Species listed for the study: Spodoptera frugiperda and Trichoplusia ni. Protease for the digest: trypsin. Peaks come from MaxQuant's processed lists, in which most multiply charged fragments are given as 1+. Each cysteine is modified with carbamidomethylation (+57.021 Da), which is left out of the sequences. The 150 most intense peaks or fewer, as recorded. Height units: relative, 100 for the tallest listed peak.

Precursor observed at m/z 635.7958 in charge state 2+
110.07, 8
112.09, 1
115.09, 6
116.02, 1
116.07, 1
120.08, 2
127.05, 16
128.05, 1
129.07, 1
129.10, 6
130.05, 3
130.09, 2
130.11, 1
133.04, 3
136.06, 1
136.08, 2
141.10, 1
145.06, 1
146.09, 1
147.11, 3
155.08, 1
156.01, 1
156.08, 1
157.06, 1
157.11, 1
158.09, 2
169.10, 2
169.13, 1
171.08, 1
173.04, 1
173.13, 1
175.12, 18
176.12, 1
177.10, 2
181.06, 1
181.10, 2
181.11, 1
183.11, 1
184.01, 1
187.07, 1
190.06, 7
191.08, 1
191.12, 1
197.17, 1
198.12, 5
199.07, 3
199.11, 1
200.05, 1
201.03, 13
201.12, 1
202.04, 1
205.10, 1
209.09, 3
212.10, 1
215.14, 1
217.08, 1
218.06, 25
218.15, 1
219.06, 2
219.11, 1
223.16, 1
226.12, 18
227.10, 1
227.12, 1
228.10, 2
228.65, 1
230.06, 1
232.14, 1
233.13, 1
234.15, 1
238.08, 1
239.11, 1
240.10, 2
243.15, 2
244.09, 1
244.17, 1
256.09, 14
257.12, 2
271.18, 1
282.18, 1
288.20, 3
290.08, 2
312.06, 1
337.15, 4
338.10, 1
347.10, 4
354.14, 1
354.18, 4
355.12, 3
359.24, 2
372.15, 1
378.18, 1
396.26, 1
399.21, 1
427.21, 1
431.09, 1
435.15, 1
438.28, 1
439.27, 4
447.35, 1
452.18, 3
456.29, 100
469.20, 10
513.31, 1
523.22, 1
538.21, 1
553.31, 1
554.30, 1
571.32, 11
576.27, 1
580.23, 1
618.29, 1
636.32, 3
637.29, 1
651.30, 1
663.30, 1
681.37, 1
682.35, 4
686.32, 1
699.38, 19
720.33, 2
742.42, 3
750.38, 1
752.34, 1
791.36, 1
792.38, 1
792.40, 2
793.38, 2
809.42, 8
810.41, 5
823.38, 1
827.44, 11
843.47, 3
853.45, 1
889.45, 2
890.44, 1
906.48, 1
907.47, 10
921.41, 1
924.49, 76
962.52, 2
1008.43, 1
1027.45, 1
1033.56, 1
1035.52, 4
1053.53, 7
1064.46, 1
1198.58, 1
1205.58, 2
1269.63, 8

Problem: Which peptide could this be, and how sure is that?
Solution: GCEPQQDPALR 0.99

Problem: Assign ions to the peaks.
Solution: 456.29 y4, 924.49 y8, 218.06 b2, 699.38 y6, 175.12 y1, 226.12 internal PQ, 827.44 y7, 571.32 y5, 469.20 internal PQQD, 907.47 y8-NH3, 809.42 y7-H2O, 190.06 a2, 1053.53 y9, 810.41 y7-NH3, 198.12 internal PQ-CO, 439.27 y4-NH3, 354.18 internal PQQ, 347.10 b3, 1035.52 y9-H2O, 682.35 y6-NH3, 209.09 internal EP-H2O, 288.20 y2, 133.04 imm C(cam), 169.10 internal PA, 290.08 internal CE, 359.24 y3, 158.09 y1-NH3, 219.06 b2 13C, 257.12 internal QQ, 271.18 y2-NH3, 227.12 internal PQ 13C, 282.18 internal PAL, 372.15 internal QQD, 681.37 y6-H2O, 438.28 y4-H2O, 176.12 y1 13C, 112.09 imm R-NH3, 554.30 y5-NH3, 553.31 y5-H2O, 227.10 internal EP, 157.11 y1-H2O, 141.10 internal PA-CO, 200.05 b2-H2O, 244.09 internal QD, 637.29 internal PQQDPA, 199.11 internal EP-CO, 906.48 y8-H2O

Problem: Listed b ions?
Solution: b2 and b3.